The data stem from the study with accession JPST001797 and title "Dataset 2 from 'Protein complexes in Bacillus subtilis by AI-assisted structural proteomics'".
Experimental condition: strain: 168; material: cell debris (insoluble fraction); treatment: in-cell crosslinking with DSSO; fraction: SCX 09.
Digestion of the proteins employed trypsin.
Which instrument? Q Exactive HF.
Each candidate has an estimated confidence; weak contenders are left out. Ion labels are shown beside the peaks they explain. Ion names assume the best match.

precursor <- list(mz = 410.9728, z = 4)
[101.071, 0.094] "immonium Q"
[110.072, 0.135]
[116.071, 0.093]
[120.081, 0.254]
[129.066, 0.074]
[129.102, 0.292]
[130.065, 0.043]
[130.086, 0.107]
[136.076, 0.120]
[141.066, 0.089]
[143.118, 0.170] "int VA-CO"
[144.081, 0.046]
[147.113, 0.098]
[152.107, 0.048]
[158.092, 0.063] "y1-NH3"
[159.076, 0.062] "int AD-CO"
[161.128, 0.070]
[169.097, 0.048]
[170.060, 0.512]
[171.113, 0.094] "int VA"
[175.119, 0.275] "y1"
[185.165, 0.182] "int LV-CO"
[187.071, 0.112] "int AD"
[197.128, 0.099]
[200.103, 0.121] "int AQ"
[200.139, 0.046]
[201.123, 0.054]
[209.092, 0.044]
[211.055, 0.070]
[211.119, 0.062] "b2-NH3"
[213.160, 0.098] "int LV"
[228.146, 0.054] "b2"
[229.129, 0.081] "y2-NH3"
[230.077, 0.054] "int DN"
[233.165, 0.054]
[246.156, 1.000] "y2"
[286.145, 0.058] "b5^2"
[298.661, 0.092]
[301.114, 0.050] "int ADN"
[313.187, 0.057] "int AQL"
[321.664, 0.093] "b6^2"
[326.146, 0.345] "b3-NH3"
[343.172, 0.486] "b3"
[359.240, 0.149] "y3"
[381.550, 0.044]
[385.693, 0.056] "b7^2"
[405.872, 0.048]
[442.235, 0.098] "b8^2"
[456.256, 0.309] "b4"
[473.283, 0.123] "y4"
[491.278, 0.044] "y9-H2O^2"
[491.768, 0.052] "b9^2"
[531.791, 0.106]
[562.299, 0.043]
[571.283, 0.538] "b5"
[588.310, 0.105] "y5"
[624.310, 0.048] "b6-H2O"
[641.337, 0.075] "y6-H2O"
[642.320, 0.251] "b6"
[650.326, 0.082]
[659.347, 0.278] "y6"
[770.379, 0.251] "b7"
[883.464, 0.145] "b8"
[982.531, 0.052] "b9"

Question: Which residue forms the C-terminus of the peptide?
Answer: Arginine, written R.

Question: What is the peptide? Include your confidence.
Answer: RADLDAQLVADNIAR
Probability: 0.99